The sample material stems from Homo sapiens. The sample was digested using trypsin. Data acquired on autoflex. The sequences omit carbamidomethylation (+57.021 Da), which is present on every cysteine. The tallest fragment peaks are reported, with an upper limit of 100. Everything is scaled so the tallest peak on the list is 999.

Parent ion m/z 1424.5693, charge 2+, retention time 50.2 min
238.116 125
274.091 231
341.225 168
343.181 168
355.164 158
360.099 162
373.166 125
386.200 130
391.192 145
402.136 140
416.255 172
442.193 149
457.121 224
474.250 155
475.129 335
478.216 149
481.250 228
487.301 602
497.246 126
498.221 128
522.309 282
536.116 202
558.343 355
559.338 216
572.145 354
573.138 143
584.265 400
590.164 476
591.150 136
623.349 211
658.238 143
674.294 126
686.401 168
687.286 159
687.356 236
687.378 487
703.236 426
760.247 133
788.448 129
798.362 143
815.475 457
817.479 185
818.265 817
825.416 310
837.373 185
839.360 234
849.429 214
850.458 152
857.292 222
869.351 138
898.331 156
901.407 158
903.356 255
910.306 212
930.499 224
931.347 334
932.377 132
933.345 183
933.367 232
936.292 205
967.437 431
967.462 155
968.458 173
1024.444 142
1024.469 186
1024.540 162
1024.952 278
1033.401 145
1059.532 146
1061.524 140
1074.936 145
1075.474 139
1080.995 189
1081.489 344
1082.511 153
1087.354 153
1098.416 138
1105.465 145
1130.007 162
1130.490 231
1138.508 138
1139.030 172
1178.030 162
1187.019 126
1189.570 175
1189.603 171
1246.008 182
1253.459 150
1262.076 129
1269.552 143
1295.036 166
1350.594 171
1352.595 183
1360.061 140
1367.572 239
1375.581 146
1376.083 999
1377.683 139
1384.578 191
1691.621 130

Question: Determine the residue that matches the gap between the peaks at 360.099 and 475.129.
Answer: The difference is 115.030, which corresponds to aspartate (D), residue mass 115.027.

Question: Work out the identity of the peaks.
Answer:
818.265  b7
487.301  y4
687.378  y6
590.164  b5
815.475  y7
703.236  b6
558.343  y5
572.145  b5-H2O
1081.489  y19-H3PO4^2 13C
475.129  b4
931.347  b8
903.356  a8
457.121  b4-H2O
930.499  y8
1080.995  y19-H3PO4^2
1024.469  y18-H3PO4^2
416.255  y3
360.099  b3
1130.007  y19^2
1059.532  y9
1375.581  prec-H3PO4^2
1138.508  y20-H3PO4^2
1691.621  b15-H3PO4

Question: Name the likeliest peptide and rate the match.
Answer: DEDDDIDLFGS(ph)DNEEEDKEAAQLR, 0.99

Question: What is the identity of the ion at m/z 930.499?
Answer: The ion y8 accounts for m/z 930.499: the last 8 residues (DKEAAQLR), charge 1+.

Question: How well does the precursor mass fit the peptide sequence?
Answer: Calculated m/z: 1424.5695; error: -0.1 ppm.

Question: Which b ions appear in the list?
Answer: b3, b4, b5, b6, b7 and b8.